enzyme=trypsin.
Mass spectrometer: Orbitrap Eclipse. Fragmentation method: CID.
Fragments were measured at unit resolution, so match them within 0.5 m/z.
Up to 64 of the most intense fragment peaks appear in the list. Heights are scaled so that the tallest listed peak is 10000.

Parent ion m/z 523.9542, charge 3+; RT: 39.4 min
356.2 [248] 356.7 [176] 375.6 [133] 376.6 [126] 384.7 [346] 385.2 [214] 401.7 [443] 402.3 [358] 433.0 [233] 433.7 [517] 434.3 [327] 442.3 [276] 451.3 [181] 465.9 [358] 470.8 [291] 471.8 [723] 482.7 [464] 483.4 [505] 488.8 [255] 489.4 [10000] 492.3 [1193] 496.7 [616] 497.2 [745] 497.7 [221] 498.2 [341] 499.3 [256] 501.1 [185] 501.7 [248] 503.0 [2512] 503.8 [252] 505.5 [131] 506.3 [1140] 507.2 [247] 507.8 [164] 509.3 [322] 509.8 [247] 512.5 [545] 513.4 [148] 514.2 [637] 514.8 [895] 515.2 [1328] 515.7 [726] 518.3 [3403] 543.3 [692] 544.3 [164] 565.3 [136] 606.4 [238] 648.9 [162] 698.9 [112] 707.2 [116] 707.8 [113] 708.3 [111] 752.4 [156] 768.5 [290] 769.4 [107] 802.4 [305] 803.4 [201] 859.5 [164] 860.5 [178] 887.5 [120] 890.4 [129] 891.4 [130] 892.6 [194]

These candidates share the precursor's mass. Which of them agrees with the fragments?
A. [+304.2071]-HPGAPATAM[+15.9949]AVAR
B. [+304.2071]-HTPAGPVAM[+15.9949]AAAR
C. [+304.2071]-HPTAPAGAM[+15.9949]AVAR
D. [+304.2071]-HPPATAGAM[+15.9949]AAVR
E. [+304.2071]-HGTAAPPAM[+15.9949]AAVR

Option: B; peptide: [+304.2071]-HTPAGPVAM[+15.9949]AAAR. Compare the matched b and y ions: 2 for A, 14 for B, 5 for C, 4 for D and 4 for E.

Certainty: high, 99%
Peak annotations: 401.7 -> y8(2+) | 442.3 -> b1 | 465.9 -> y10(2+) | 514.8 -> y11(2+) | 515.2 -> a2 | 543.3 -> b2 | 544.3 -> b2 M+1 | 606.4 -> y6 | 768.5 -> b5 | 769.4 -> b5 M+1 | 802.4 -> y8 | 803.4 -> y8 M+1